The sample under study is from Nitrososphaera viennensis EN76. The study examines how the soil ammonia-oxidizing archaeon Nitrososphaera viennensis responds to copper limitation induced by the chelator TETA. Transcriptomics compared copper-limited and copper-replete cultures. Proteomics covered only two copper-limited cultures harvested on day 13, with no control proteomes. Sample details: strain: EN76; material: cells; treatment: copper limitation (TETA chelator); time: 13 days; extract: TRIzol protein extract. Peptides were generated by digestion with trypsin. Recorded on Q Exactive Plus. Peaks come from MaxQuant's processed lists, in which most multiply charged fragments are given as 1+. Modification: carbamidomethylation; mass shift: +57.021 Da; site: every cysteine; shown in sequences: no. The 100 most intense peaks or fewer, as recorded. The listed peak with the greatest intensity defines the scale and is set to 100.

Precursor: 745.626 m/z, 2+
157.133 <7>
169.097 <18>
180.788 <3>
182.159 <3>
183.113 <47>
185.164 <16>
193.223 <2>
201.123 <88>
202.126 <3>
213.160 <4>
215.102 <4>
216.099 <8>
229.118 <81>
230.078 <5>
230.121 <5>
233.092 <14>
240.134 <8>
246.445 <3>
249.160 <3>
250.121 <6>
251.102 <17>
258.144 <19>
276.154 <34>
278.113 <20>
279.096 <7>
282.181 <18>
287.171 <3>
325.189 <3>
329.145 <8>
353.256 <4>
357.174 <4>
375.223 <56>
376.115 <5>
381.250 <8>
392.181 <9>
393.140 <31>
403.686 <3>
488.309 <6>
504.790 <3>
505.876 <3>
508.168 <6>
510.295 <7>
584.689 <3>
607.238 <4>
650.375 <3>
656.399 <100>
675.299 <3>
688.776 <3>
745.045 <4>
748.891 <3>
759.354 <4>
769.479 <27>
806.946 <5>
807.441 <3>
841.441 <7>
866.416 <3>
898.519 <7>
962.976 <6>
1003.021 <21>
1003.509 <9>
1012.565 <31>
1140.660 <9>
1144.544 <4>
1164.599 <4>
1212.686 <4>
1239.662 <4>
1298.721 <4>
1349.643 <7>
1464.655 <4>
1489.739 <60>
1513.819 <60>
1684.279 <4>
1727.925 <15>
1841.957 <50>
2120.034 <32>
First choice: unknown